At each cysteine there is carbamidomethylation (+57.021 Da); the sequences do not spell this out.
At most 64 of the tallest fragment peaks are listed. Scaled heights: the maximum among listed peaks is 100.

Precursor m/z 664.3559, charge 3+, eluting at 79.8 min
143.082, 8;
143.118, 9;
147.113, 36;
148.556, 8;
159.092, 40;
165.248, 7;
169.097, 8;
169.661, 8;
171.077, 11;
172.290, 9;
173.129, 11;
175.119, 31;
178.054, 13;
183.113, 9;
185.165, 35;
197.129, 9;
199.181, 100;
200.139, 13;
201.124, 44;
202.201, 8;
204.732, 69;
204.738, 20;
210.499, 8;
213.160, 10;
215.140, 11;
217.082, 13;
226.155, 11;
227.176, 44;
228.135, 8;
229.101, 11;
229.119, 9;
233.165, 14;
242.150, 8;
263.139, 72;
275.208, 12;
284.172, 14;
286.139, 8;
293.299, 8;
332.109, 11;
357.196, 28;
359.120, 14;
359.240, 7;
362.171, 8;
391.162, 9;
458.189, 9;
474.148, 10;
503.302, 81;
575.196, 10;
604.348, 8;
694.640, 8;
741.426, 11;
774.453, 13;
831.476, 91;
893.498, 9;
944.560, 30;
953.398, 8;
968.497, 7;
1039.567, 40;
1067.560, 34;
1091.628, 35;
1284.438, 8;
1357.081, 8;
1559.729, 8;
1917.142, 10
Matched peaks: y1 (147.113) | a2 (199.181) | b2 (227.176) | int LGG (228.135) | y2 (275.208) | int TDD (332.109) | int PMK (357.196) | int DDQ (359.120) | int DVF (362.171) | int DQDV (458.189) | int DDQD (474.148) | y4 (503.302) | y5 (604.348) | y7 (774.453) | y8 (831.476) | y9 (944.560) | y10 (1091.628)
Rank 1: ILTDDQDVFLGGLTPMKK
Reliability: 99%
Close rivals: none
Formula: C89H147N21O28S | Theoretical neutral mass: 1990.0445 Da | Explained intensity: 42% | Backbone bonds with an ion: 9 of 17 | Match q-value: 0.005 | Termini: one end was not made by the enzyme

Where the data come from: The digestion used trypsin. The peptides were measured on Q Exactive.